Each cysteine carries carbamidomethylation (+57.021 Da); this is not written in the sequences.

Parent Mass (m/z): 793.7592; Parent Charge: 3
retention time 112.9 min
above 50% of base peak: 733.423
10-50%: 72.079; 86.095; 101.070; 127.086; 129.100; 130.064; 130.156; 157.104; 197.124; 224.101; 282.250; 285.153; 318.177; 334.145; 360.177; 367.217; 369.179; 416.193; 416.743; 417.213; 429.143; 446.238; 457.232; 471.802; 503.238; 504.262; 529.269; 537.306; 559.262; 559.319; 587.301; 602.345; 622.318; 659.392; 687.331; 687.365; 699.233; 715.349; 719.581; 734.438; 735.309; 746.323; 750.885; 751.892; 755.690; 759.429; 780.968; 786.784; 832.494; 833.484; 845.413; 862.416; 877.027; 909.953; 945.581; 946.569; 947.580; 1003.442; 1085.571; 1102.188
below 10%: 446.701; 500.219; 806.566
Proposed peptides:
1. GVQMEGLFWGASK[Carbamyl]LVPVGYGIK (prob. 0.40)
Observed mass: 2378.256 Da
Labelled peaks: immonium V 72.079 | immonium L/I 86.095 | immonium Q 101.070 | a2 129.100 | b3 285.153 | y7++ 367.217 | b4 416.193 | y8++ 416.743 | internal PVGY 417.213 | internal GLFW 504.262 | y5 537.306 | b7 715.349 | y7 733.423 | y14++ 759.429 | y8 832.494 | b8 862.416 | y9 945.581

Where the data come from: Sample: Morus alba. The sample: material: suspension culture cells; extract: total protein, phenol extraction, tryptic digest. The digestion used trypsin. The instrument was 6550 iFunnel Q-TOF LC/MS, and the fragmentation method was CID.